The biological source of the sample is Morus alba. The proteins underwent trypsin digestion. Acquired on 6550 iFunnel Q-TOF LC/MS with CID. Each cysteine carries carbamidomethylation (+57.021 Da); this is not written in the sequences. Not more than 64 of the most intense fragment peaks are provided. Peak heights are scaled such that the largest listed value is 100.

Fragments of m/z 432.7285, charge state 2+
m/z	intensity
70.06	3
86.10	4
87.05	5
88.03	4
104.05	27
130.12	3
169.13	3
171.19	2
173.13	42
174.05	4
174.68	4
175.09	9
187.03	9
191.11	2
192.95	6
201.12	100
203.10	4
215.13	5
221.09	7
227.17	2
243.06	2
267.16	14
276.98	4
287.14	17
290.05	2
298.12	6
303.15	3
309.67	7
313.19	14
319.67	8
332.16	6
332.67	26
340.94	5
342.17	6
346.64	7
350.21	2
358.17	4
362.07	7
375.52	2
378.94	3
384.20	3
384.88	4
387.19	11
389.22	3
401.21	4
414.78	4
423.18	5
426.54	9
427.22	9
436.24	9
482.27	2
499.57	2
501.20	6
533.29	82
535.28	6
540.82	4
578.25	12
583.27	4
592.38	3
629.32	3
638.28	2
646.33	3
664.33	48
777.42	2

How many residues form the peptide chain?
Peptide length = 8 residues.

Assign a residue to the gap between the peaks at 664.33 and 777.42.
gap=113.09; residue=leucine or isoleucine (L/I); residue mass=113.08

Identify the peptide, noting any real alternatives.
SLMPSTTK
Confidence in the match: good

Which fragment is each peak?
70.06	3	immonium P
86.10	4	immonium L/I
87.05	5	?
88.03	4	?
104.05	27	immonium M
130.12	3	?
169.13	3	?
171.19	2	?
173.13	42	a2
174.05	4	?
174.68	4	?
175.09	9	?
187.03	9	?
191.11	2	?
192.95	6	?
201.12	100	b2
203.10	4	?
215.13	5	?
221.09	7	?
227.17	2	?
243.06	2	?
267.16	14	?
276.98	4	?
287.14	17	?
290.05	2	?
298.12	6	?
303.15	3	?
309.67	7	?
313.19	14	?
319.67	8	?
332.16	6	b3
332.67	26	y6^2+
340.94	5	?
342.17	6	?
346.64	7	?
350.21	2	?
358.17	4	?
362.07	7	?
375.52	2	?
378.94	3	?
384.20	3	?
384.88	4	?
387.19	11	int(PSTT)
389.22	3	?
401.21	4	?
414.78	4	?
423.18	5	?
426.54	9	?
427.22	9	?
436.24	9	y4
482.27	2	?
499.57	2	?
501.20	6	?
533.29	82	y5
535.28	6	?
540.82	4	?
578.25	12	?
583.27	4	?
592.38	3	?
629.32	3	?
638.28	2	?
646.33	3	y6-18
664.33	48	y6
777.42	2	y7

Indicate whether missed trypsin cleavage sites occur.
None.